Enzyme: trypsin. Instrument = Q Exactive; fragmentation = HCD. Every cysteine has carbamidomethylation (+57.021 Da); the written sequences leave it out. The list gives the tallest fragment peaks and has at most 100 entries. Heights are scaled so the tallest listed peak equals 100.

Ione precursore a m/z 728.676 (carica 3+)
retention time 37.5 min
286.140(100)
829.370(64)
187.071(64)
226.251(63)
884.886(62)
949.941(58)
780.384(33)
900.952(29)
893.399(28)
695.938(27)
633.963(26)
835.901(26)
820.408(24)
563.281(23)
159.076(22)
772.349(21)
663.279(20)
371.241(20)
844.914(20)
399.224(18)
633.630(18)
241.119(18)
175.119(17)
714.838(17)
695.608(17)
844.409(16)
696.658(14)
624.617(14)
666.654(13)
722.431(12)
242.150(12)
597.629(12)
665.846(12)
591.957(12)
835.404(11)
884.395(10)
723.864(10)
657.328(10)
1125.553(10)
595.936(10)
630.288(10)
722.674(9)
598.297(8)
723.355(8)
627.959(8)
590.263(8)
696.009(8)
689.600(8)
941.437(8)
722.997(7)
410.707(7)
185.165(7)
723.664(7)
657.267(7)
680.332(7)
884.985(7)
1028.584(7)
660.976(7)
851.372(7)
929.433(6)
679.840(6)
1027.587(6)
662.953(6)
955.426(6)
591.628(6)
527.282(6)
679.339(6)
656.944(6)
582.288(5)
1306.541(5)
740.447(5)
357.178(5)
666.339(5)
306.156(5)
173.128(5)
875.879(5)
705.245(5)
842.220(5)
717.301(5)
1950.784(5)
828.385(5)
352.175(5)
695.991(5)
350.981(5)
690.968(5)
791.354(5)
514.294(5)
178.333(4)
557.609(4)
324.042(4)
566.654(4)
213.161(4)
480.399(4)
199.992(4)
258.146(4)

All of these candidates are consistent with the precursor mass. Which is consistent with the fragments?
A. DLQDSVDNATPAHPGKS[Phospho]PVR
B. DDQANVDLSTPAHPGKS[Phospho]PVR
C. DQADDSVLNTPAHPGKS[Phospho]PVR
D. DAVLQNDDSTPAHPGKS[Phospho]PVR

Answer: D
Totals of matched b and y ions: 9 for A, 9 for B, 8 for C and 18 for D.

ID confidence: very strong, 99%
Fragment assignments:
175.119  y1 +R
371.241  y3 +PV
666.339  y5 +KS[Phospho]
723.355  y6 +G
820.408  y7 +P
410.707  y7++
1125.553  y10 +PAH
563.281  y10++
657.328  y12++ +ST
714.838  y13++ +D
772.349  y14++ +D
829.370  y15++ +N
893.399  y16++ +Q
949.941  y17++ +L
633.630  y17+++
666.654  y18+++ +V
187.071  b2 +DA
286.140  b3 +V
399.224  b4 +L
527.282  b5 +Q
722.431  y7-H3PO4
1027.587  y10-H3PO4
514.294  y10-H3PO4++
665.846  y13-H3PO4++
780.384  y15-H3PO4++
844.409  y16-H3PO4++
884.395  y16-H2O++
884.886  y16-NH3++
900.952  y17-H3PO4++
941.437  y17-NH3++
159.076  a2
258.146  a3
696.009  parent-H3PO4+++
722.674  parent-H2O+++
722.997  parent-NH3+++
185.165  internal-VL-CO
213.161  internal-VL
242.150  internal-LQ
306.156  internal-PAH
357.178  internal-STPA
633.963  y17+++ isotope
844.914  y16-H3PO4++ isotope
1028.584  y10-H3PO4 isotope